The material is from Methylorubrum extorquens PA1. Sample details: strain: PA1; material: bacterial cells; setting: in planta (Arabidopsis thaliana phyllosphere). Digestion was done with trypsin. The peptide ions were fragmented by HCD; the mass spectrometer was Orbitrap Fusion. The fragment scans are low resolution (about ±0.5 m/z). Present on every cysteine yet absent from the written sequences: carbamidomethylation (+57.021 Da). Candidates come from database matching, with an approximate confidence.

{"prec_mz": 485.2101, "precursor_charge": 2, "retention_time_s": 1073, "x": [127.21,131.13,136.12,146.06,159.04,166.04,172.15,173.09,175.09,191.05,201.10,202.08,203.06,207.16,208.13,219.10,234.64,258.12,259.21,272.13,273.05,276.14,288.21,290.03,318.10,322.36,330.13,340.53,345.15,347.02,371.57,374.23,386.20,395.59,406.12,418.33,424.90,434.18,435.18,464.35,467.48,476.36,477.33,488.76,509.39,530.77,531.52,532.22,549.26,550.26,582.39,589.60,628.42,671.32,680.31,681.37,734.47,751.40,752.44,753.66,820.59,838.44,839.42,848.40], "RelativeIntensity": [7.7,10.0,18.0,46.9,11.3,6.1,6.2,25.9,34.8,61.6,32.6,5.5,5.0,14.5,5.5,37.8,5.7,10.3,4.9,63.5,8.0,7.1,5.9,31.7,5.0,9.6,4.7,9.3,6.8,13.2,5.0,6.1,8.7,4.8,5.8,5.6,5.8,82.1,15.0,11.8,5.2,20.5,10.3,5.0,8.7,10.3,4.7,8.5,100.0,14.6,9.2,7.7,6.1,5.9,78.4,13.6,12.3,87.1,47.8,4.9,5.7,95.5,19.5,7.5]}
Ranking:
1. MSAMDSATR (99%)
PTMs: none
Matched intensity: 70%
Backbone bonds with an ion: 8 of 8
Taxon: Methylorubrum extorquens
Order taken from the database: none
Fragment assignments: 175.09 (y1+), 191.05 (a2+), 201.10 (b2-H2O+), 219.10 (b2+), 258.12 (y2-H2O+), 272.13 (b3-H2O+), 276.14 (y2+), 290.03 (b3+), 330.13 (y3-NH3+), 347.02 (y3+), 434.18 (y4+), 435.18 (y4+ 13C), 476.36 (p-H2O++), 532.22 (y5-NH3+), 549.26 (y5+), 550.26 (y5+ 13C), 680.31 (y6+), 681.37 (y6+ 13C), 751.40 (y7+), 752.44 (y7+ 13C), 838.44 (y8+), 839.42 (y8+ 13C)